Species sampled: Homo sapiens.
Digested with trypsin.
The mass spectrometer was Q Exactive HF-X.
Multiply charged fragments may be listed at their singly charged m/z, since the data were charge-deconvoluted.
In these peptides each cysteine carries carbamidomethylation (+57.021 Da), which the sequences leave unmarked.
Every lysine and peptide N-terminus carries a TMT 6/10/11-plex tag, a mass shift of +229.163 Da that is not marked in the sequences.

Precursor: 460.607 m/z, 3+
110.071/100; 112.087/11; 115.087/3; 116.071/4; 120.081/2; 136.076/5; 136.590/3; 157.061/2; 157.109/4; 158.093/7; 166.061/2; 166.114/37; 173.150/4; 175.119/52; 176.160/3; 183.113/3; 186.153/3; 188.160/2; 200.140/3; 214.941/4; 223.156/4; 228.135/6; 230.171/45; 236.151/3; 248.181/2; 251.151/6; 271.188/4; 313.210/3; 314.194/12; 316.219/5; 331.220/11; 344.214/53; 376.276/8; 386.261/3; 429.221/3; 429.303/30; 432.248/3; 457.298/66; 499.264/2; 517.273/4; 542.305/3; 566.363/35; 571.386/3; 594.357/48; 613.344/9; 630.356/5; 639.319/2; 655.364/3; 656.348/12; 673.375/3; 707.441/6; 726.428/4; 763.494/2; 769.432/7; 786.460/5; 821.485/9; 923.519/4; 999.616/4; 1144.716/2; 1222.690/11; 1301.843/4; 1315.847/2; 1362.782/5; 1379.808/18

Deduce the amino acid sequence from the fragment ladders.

With m/z 460.607 and charge 3+, the precursor has a neutral mass of 1378.799 Da.

The y-ion series, read from the C-terminus, with a start of 19.018 (water plus a proton):
y1 175.119: +156.101 = R
y2 331.220: +156.101 = R
y 673.375: +342.155 = a gap (residues unknown)
y 786.460: +113.085 = L/I
y 923.519: +137.059 = H
Taking the last y ion from MH+ leaves 456.29 = tentatively A + R, or L/I + N, or Q + V, after taking off the terminal +229.16, order unknown

b ladder as read from the N-terminus, with a proton (1.007) as the base:
b1 344.214: +343.207 = N with the terminal +229.16
b2 457.298: +113.084 = L/I
b3 594.357: +137.059 = H
b4 707.441: +113.084 = L/I
b5 821.485: +114.044 = N

Joining the ladders at b 821.485 and y 331.220: 228.11 = tentatively D + L/I, or E + V, or M + P, order unknown

What the steps support is NLHLN<228.11>RR; they leave the rest open. I and L are not distinguished.

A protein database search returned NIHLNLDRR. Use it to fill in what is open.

The gap of 228.11 is LD, calculated 228.111.
Its calculated mass is 1378.800 Da, and the precursor gives 1378.799.

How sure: 0.99
Peak identities: 110.071 imm H; 112.087 imm R-NH3; 157.109 y1-H2O+; 158.093 y1-NH3+; 166.114 y2++; 175.119 y1+; 200.140 int(LN-CO); 223.156 int(IH-CO); 228.135 int(LN); 230.171 cleaved tag; 251.151 int(IH); 313.210 y2-H2O+; 314.194 y2-NH3+; 316.219 a1+; 331.220 y2+; 344.214 b1+; 429.221 y3-NH3+; 429.303 a2+; 457.298 b2+; 499.264 int(NLDR); 542.305 y4-NH3+; 566.363 a3+; 594.357 b3+; 655.364 y5-H2O+; 656.348 y5-NH3+; 673.375 y5+; 707.441 b4+; 769.432 y6-NH3+; 786.460 y6+; 821.485 b5+; 923.519 y7+; 1379.808 parent+